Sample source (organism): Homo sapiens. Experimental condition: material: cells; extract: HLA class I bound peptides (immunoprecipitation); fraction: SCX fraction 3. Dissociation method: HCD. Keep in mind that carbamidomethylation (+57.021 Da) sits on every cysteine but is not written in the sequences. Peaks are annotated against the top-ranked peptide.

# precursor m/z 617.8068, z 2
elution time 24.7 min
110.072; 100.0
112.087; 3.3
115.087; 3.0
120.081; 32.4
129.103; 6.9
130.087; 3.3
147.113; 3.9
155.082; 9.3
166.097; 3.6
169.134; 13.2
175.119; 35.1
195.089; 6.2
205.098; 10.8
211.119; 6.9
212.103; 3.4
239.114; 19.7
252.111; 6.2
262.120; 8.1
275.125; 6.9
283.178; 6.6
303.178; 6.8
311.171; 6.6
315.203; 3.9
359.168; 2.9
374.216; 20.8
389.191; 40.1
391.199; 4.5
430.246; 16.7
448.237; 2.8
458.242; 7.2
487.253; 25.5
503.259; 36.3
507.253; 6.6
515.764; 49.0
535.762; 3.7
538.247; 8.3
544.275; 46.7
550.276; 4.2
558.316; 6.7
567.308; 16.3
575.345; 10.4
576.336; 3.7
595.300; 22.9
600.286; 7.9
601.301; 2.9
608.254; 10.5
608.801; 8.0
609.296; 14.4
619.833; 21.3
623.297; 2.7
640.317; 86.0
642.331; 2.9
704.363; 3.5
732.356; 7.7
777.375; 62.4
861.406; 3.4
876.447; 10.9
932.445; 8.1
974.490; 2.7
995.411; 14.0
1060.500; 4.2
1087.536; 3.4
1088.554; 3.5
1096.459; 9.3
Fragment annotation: 110.07 is Imm-H; 112.09 is Imm-R-NH3; 120.08 is Imm-F; 155.08 is int. GP; 175.12 is y1+; 205.10 is b2+; 212.10 is int. GGP; 262.12 is b3+; 275.13 is int. HH; 303.18 is y2+; 311.17 is int. GGPV; 359.17 is b4+; 374.22 is y3+; 389.19 is y6++; 430.25 is a5+; 458.24 is b5+; 487.25 is y8++; 503.26 is y4+; 507.25 is y9-NH3++; 515.76 is y9++; 535.76 is y10-NH3++; 544.28 is y10++; 567.31 is a6+; 595.30 is b6+; 608.80 is prec-H2O++; 609.30 is prec-NH3++; 623.30 is y5-NH3+; 640.32 is y5+; 704.36 is a7+; 732.36 is b7+; 777.38 is y6+; 861.41 is b8+; 876.45 is y7+; 932.45 is b9+; 1060.50 is b10+; 1087.54 is y10+
Interpretation: FGGPVHHQ(deam)AQR, confident, 99%
Mods: deamidation on Q8
Formula: C54H79N19O15
Calculated monoisotopic mass: 1233.6003 Da
Matched intensity: 79%
Bond coverage: 10 of 10
Source protein: ELAV-like protein 1 (ELAVL1, Q15717)
Residues: 207-217
Protein's organism: Homo sapiens
Observed mass: 1233.599 Da
Order not shown by the fragments: none